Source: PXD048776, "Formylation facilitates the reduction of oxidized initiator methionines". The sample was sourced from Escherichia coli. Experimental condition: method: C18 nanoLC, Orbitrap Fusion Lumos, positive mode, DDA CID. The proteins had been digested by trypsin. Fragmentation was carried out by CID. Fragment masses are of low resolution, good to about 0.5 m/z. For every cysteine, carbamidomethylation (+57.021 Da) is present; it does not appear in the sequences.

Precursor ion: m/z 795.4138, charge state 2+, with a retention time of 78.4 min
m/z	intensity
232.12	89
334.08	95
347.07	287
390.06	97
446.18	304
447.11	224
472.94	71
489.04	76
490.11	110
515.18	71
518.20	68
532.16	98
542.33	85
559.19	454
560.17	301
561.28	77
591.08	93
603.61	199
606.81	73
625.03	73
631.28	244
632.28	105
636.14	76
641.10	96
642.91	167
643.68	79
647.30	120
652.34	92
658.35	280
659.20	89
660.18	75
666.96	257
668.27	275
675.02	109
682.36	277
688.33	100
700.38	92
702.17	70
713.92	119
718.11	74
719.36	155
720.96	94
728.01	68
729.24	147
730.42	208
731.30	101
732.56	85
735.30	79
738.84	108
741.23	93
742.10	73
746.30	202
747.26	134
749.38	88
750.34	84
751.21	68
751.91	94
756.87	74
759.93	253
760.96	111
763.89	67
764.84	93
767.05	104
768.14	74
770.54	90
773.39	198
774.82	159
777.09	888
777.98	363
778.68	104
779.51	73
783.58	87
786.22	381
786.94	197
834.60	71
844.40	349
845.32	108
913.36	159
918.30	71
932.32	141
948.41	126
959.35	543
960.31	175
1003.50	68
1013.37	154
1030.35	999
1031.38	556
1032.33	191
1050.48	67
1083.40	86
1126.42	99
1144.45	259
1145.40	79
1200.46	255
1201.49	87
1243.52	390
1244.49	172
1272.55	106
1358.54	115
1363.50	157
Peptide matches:
#1 LIM[+31.9898]GLADGEVLVDGR, probable
Formula: C67H116N18O24S; Theoretical neutral mass: 1588.8131 Da; Error: -0.0 ppm; Bonds covered: 12 of 14; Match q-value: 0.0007; Protein: 3-hydroxydecanoyl-[acyl-carrier-protein] dehydratase (fabA, P0A6Q4); Position in protein: 139-153; Precursor neutral mass: 1588.813 Da
Matched peaks:
| m/z | ion |
|---|---|
| 232.12 | y2 |
| 347.07 | y3 |
| 390.06 | b3 |
| 446.18 | y4 |
| 447.11 | b4 |
| 532.16 | a5 |
| 559.19 | y5 |
| 631.28 | b6 |
| 632.28 | b6 M+1 |
| 658.35 | y6 |
| 659.20 | y6 M+1 |
| 682.36 | y13++ |
| 738.84 | y14++ |
| 746.30 | b7 |
| 786.22 | precursor-H2O++ |
| 844.40 | y8 |
| 845.32 | y8 M+1 |
| 932.32 | b9 |
| 959.35 | y9 |
| 960.31 | y9 M+1 |
| 1013.37 | b10-H2O or y10-NH3 |
| 1030.35 | y10 |
| 1126.42 | y11-NH3 or b11-H2O |
| 1144.45 | b11 |
| 1145.40 | b11 M+1 |
| 1200.46 | y12 |
| 1201.49 | y12 M+1 |
| 1243.52 | b12 |
| 1244.49 | b12 M+1 |
| 1358.54 | b13 |
| 1363.50 | y13 |